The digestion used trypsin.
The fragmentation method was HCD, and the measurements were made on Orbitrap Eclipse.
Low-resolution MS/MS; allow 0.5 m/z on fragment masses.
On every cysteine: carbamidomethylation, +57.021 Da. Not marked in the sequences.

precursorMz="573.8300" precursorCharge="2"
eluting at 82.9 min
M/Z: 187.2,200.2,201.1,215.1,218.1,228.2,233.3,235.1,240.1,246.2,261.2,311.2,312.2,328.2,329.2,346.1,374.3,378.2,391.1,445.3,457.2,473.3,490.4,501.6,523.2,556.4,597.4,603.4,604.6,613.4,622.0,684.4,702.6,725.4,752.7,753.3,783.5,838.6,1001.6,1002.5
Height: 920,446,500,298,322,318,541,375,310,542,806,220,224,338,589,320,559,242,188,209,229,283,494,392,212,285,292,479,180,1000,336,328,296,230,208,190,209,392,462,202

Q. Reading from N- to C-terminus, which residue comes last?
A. Alanine (A).

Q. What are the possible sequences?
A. LFLVQTVQQA (prob. 0.99)

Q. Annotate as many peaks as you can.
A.
y2-H2O+ 200.2
y2+ 218.1
a2+ 233.3
b2+ 261.2
y3-H2O+ 328.2
y3+ 346.1
b3+ 374.3
y4+ or a4+ 445.3
b4+ 473.3
b6-H2O+ 684.4
b7-H2O+ 783.5

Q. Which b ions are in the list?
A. b2, b3 and b4.